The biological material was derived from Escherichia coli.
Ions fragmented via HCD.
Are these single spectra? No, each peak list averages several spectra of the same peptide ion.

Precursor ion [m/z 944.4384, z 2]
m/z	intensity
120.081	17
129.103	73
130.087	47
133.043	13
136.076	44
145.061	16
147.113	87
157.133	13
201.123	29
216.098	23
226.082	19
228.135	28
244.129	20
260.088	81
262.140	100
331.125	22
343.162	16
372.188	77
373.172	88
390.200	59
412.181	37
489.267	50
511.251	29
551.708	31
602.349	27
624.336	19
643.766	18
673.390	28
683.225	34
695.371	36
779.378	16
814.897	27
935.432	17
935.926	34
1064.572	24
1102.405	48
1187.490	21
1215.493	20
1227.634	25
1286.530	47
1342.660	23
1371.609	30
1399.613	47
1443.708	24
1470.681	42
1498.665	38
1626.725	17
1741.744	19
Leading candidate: SGDANTDYNAAIALVQDK with a sodium ion in place of a proton (+21.982 Da) (unlocalised)
P(correct): 0.99
Ions assigned: y2 262.140 | y3-NH3 373.172 | y1 147.113 | b3 260.088 | y3-H2O 372.188 | y1-H2O 129.103 | y3 390.200 | y4 489.267 | b11 1102.405 | b14 1399.613 | y1-NH3 130.087 | b13 1286.530 | immonium Y 136.076 | a15 1470.681 | b15 1498.665 | prec-NH3(2+) 935.926 | b7 683.225 | a14 1371.609 | internal-VQ 228.135 | y6 673.390 | y5 602.349 | y15(2+) 814.897 | y13 1443.708 | internal-NT 216.098 | y12 1342.660 | b4 331.125 | a12 1187.490 | y2-H2O 244.129 | b12 1215.493 | prec-H2O(2+) 935.432 | b16 1626.725 | internal-VQD 343.162 | b2 145.061 | y14(2+) 779.378